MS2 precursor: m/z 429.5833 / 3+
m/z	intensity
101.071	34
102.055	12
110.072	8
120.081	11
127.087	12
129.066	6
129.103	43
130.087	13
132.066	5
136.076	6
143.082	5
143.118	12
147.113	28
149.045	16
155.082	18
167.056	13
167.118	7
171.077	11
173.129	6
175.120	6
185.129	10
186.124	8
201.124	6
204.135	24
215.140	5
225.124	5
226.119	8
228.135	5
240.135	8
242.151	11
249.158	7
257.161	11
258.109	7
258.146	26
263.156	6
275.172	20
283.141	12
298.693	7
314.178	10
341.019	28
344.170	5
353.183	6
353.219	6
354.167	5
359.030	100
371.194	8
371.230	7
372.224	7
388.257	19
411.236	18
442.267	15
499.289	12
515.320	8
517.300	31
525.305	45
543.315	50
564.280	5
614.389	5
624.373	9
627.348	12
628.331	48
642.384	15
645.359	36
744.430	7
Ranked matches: {"KLQ[+0.9840]ATVQELQK": 0.98}
Theoretical neutral mass: 1285.7242 Da | Bonds covered: 8 of 10 | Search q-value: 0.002 | Neutral mass: 1285.728 Da | Stretches of unproven order: K1-Q3
Fragment matches: 101.07 is imm(Q), 102.06 is imm(E), 129.10 is y1-H2O, 130.09 is y1-NH3, 147.11 is y1, 173.13 is internal TV-CO, 201.12 is internal TV, 228.14 is internal VQ, 242.15 is internal LQ, 257.16 is y2-H2O, 258.11 is internal QE, 258.15 is y2-NH3, 263.16 is b5-H2O++, 275.17 is y2, 314.18 is y5-H2O++, 353.18 is internal QEL-H2O, 353.22 is b3-H2O, 371.19 is internal QEL, 371.23 is b3, 388.26 is y3, 442.27 is b4, 499.29 is y4-H2O, 515.32 is a5, 517.30 is y4, 525.31 is b5-H2O, 543.32 is b5, 614.39 is a6, 624.37 is b6-H2O, 627.35 is y5-H2O, 628.33 is y5-NH3, 642.38 is b6, 645.36 is y5, 744.43 is y6

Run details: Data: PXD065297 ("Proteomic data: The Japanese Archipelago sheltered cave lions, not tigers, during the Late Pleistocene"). Large felid subfossils from the Japanese Archipelago, long assumed to be tigers, were examined by ancient DNA, palaeoproteomics and radiocarbon dating to resolve their identity. Palaeoproteomics checked ancient bone peptides for lion- or tiger-diagnostic variants, using reference proteomes generated from bones of a modern museum lion and tiger; these runs are the modern reference specimens. Peptides were generated by digestion with trypsin. Precursors were fragmented using HCD; instrument: Orbitrap Exploris 480.